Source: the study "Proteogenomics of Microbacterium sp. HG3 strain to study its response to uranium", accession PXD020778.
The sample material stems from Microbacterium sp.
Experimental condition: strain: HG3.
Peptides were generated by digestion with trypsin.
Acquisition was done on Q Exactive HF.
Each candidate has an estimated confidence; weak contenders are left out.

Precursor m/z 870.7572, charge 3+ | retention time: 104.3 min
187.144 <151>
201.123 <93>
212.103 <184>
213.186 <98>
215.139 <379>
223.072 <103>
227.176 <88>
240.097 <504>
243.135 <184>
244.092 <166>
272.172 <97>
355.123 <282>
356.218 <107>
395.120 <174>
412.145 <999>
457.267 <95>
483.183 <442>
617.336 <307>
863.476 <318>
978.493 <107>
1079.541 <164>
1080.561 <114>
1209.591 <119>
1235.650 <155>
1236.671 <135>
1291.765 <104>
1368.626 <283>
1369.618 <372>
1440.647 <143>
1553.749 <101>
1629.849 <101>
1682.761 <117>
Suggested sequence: ENDGSVTLLELAC(+57.02)ETDFVAKNER (good)
Calculated mass: 2609.2279 Da; Error: +8.4 ppm; Explained intensity: 25%; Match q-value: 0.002
Explained peaks: 244.092 = b2, 617.336 = y5, 863.476 = y7, 978.493 = y8, 1079.541 = y9, 1368.626 = y11, 1369.618 = y11 isotope